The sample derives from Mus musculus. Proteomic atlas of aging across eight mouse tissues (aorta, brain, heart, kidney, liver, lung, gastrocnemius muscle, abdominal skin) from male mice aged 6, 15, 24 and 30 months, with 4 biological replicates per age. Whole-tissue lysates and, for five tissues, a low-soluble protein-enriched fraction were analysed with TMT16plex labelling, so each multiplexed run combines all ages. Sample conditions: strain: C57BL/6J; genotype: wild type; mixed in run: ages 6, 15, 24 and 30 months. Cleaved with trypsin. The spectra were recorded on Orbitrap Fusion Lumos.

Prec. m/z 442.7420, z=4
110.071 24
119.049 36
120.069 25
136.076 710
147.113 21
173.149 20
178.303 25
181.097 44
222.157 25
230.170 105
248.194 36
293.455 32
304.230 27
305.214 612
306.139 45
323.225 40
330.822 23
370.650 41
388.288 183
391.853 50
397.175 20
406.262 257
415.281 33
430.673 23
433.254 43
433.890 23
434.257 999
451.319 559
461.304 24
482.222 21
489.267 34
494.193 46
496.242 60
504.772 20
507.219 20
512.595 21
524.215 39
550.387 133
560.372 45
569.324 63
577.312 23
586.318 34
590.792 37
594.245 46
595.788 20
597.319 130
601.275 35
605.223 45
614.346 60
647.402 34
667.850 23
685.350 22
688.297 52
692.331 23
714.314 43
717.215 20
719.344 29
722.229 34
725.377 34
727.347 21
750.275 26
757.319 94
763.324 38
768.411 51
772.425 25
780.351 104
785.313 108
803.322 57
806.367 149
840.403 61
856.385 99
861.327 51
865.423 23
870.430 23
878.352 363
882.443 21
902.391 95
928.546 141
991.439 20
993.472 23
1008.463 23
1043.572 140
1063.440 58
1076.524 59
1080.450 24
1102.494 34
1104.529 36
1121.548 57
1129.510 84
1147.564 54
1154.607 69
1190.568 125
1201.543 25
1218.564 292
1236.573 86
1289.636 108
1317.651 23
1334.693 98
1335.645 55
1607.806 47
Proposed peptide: [TMTpro]-EYQDLLNVK[TMTpro] + a calcium ion in place of two protons (+37.947 Da) (site open)
Est. probability: 90%
Measured neutral mass: 1766.939 Da
Assigned peaks: [(451.319, "y1 +K[TMTpro]"), (550.387, "y2 +V"), (1043.572, "y6"), (586.318, "y7++ +Q"), (1334.693, "y8 +Y"), (667.850, "y8++"), (434.257, "b1 +[TMTpro]-E"), (597.319, "b2 +Y"), (725.377, "b3 +Q"), (878.352, "b4 +D[Cation:Ca]"), (991.439, "b5 +L"), (1104.529, "b6 +L"), (1218.564, "b7 +N"), (647.402, "y3-NH3"), (1154.607, "y7-NH3"), (577.312, "y7-H2O++"), (861.327, "b4-NH3"), (1201.543, "b7-NH3"), (406.262, "a1"), (569.324, "a2"), (1076.524, "a6"), (1190.568, "a7"), (494.193, "internal-D[Cation:Ca]LLN"), (136.076, "Y immonium"), (305.214, "tag ion")]